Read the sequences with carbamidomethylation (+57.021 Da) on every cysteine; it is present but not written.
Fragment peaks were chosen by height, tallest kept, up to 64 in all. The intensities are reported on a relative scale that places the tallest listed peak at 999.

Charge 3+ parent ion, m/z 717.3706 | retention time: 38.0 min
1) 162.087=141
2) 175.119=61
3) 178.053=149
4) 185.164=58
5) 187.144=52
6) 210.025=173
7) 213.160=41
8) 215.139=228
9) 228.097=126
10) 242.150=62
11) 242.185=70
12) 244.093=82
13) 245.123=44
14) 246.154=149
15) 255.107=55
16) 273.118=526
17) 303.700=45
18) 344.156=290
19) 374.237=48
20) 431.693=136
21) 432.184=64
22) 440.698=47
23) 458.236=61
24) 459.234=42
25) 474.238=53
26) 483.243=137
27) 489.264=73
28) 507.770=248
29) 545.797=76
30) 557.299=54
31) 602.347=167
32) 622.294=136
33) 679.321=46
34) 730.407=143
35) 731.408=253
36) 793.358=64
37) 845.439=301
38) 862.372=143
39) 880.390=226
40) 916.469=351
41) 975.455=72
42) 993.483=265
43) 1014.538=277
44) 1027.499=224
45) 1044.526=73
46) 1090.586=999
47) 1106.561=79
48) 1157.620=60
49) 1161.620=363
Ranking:
1) AQGHEVGNSLLQADQLDQVK 90%
Chemical formula: C90H148N28O33
Calculated monoisotopic mass: 2149.0764 Da
Precursor mass error: +6.3 ppm
Explained intensity: 36%
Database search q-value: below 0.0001
Protein match: Phosphoglycerate kinase (pgk, A0A9R0NVD3)
Residues: 237-256
Organism: Amycolatopsis mediterranei
Residues the ladder does not order: A1-V6, Q18-K20
Peak identities:
m/z 374.237: y3
m/z 431.693: b9-H2O^2
m/z 432.184: b9-NH3^2
m/z 440.698: b9^2
m/z 489.264: y4
m/z 602.347: y5
m/z 622.294: b6
m/z 679.321: b7
m/z 730.407: y6
m/z 793.358: b8
m/z 845.439: y7
m/z 862.372: b9-H2O
m/z 880.390: b9
m/z 916.469: y8
m/z 975.455: b10-H2O
m/z 993.483: b10
m/z 1027.499: y9-NH3
m/z 1044.526: y9
m/z 1106.561: b11
m/z 1157.620: y10

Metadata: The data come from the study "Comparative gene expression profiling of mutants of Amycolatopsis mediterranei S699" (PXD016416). The sample material stems from Amycolatopsis mediterranei S699. Sample conditions: material: cells. The proteins had been digested by trypsin. The mass spectrometer used for acquisition was Q Exactive.